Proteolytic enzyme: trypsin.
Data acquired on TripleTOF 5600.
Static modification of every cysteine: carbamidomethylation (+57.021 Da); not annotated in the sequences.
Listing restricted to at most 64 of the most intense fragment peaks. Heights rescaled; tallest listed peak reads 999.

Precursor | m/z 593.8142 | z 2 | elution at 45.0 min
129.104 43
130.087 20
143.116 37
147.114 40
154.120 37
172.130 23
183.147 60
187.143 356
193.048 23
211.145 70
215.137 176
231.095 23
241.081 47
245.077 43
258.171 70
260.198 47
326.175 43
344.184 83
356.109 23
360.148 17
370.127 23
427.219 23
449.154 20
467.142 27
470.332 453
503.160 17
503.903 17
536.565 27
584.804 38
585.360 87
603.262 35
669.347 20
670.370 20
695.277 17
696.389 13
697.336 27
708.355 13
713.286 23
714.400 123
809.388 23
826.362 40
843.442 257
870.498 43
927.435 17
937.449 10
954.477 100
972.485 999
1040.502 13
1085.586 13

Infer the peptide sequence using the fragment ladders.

In neutral form, the 2+ precursor at m/z 593.8142 has a mass of 1185.614 Da.

y series, read from the C-terminus, starting from water plus a proton (19.018):
y1 147.114: +128.096 = K
y2 260.198: +113.084 = L/I
y4 470.332: +210.134 = a gap consistent with L/I + P
y5 585.360: +115.028 = D
y6 714.400: +129.040 = E
y7 843.442: +129.042 = E
y8 972.485: +129.043 = E
y9 1085.586: +113.101 = L/I
Spacing between the final y ion and MH+: 101.04 = T

b ions, from the N-terminus, starting at a proton (1.007):
b2 215.137: +214.130 = a gap consistent with L/I + T
b3 344.184: +129.047 = E
b(n) 927.435: +583.251 = an unassigned stretch
b(n) 1040.502: +113.067 = L/I
Step from the final b ion to the whole peptide (MH+ - H2O): 128.11 = K

That gives TLEEED(210.134 Da)LK; these steps do not settle the rest. Each L may be isoleucine.

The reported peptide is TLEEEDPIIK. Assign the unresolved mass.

The gap of 210.134 is PI, calculated 210.137.
The peptide's calculated mass is 1185.613 Da.

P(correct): 99%
Assigned peaks: 129.104 (y1-H2O) | 130.087 (y1-NH3) | 147.114 (y1) | 183.147 (internal PI-CO) | 187.143 (a2) | 211.145 (internal PI) | 215.137 (b2) | 245.077 (internal ED) | 260.198 (y2) | 326.175 (b3-H2O) | 344.184 (b3) | 470.332 (y4) | 503.160 (internal EEED) | 584.804 (parent-H2O(2+)) | 585.360 (y5) | 696.389 (y6-H2O) | 714.400 (y6) | 843.442 (y7) | 927.435 (b8) | 954.477 (y8-H2O) | 972.485 (y8) | 1040.502 (b9) | 1085.586 (y9)